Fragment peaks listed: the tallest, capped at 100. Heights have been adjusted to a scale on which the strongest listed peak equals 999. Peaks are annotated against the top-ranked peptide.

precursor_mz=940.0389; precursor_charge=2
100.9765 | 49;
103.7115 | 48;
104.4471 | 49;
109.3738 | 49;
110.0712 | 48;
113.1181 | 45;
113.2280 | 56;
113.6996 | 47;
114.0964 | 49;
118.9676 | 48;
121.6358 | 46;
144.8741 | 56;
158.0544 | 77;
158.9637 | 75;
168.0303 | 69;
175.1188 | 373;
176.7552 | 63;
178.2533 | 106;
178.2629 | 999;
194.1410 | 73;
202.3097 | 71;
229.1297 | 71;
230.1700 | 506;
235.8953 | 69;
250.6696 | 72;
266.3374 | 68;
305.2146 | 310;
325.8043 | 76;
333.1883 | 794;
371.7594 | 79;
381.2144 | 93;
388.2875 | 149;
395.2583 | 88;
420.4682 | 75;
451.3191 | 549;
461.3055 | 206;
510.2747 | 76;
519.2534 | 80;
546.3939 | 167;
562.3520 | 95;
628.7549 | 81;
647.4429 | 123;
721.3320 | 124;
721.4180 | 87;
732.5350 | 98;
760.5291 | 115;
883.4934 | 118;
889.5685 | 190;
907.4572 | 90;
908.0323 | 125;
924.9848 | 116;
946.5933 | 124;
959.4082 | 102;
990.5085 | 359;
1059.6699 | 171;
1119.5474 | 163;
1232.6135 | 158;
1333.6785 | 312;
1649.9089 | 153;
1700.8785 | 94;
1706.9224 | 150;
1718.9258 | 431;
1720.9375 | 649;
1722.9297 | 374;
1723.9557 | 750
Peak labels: y1 = 175.1188; y2-NH3 = 229.1297; tag ion = 305.2146; y3 = 333.1883; y5 = 519.2534; b2 = 546.3939; b3 = 647.4429; y7 = 721.3320; a4 = 732.5350; b4 = 760.5291; y14^2 = 883.4934; b5 = 889.5685; b6 = 946.5933; y10 = 990.5085; b7 = 1059.6699; y11 = 1119.5474; y13 = 1333.6785
Candidates, best first:
1) LK[TMTpro]TIEGIVMAADSAR (0.99)
Elemental formula: C75[13C]7H144N20[15N]2O25S
Error: +3.4 ppm
Matched intensity: 32%
Source protein: Sarcalumenin (Srl, Q7TQ48)
Precursor neutral mass: 1878.063 Da
Residues the ladder does not order: M9-A10, A11-D12, S13-A14

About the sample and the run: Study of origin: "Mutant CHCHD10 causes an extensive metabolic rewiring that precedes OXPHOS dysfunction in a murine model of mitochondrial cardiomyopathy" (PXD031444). The sample was obtained from Mus musculus. Conditions of this sample: material: heart. Proteolysis: trypsin. How were the spectra acquired? On Orbitrap Fusion Lumos, using HCD.